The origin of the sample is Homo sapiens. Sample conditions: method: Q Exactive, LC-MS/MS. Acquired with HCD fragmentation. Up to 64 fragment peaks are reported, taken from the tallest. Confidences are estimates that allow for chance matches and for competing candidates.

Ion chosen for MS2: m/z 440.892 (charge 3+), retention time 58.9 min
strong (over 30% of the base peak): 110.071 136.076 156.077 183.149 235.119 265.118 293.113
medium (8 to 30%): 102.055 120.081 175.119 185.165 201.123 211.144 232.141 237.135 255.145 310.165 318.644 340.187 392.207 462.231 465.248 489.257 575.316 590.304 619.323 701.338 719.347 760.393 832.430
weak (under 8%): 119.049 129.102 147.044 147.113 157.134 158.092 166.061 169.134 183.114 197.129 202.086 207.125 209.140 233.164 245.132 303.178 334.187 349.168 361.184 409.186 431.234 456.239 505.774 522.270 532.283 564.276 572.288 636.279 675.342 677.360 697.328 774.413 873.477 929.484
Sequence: YEVPLETPHVH
Probability correct: 99%
Modifications: none | Molecular formula: C61H89N15O18 | Theoretical neutral mass: 1319.6510 Da | Backbone bonds with an ion: 9 of 10 | Species: Homo sapiens | Order not shown by the fragments: Y1-E2
Annotation: {"immonium E": 102.055, "immonium H": 110.071, "immonium Y": 136.076, "y1": 156.077, "int. VP-CO": 169.134, "int. PL-CO": 183.149, "int. VP": 197.129, "int. PH-CO": 207.125, "int. PL": 211.144, "int. PH": 235.119, "y2-H2O": 237.135, "y4^2": 245.132, "y2": 255.145, "a2": 265.118, "b2": 293.113, "int. PHV": 334.187, "int. PLE": 340.187, "y3": 392.207, "y8-H2O^2": 456.239, "y8^2": 465.248, "y4": 489.257, "y9-H2O^2": 505.774, "y5-H2O": 572.288, "y5": 590.304, "int. PLETPH": 675.342, "y6-H2O": 701.338, "y6": 719.347, "y7": 832.430, "y8": 929.484}